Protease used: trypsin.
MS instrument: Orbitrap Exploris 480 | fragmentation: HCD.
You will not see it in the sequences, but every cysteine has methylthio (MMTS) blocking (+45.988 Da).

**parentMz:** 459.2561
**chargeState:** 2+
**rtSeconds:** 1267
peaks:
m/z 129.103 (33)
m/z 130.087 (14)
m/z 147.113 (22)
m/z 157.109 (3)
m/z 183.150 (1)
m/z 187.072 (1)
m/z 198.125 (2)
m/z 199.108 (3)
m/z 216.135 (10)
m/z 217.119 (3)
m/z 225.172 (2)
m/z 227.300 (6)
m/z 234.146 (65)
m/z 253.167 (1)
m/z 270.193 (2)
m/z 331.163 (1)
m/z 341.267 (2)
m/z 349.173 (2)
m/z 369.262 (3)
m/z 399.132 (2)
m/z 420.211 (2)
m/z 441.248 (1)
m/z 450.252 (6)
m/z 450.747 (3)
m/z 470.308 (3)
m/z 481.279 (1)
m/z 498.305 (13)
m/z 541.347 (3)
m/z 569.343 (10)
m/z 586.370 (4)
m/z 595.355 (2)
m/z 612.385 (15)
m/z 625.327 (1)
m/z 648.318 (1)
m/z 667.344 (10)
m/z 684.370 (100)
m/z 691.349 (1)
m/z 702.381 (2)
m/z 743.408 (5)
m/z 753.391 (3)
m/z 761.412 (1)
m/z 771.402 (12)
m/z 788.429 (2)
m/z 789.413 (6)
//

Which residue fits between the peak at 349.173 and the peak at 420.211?
A difference of 71.038 is observed; it matches alanine (A), residue mass 71.037.

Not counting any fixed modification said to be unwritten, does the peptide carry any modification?
The answer is no.

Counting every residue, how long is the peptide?
8 amino acid residues.

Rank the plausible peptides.
RLVEADSK, probability 99%

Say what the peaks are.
[(147.11, "y1"), (234.15, "y2"), (349.17, "y3"), (420.21, "y4"), (648.32, "y6"), (761.41, "y7"), (270.19, "b2"), (369.26, "b3"), (498.31, "b4"), (569.34, "b5"), (684.37, "b6"), (771.40, "b7"), (129.10, "y1-H2O"), (130.09, "y1-NH3"), (216.14, "y2-H2O"), (217.12, "y2-NH3"), (331.16, "y3-H2O"), (253.17, "b2-NH3"), (481.28, "b4-NH3"), (667.34, "b6-NH3"), (753.39, "b7-H2O"), (341.27, "a3"), (470.31, "a4"), (541.35, "a5"), (743.41, "a7"), (450.25, "prec-H2O^2"), (450.75, "prec-NH3^2"), (187.07, "AD internal")]

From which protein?
(thale cress) hypothetical protein (At5g30490, A0A384LJL0), residues 128 to 135; the same sequence is also encoded elsewhere (other genes: 1).

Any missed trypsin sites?
1 missed: after R1.

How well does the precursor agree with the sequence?
-0.2 ppm, based on a calculated m/z of 459.2562.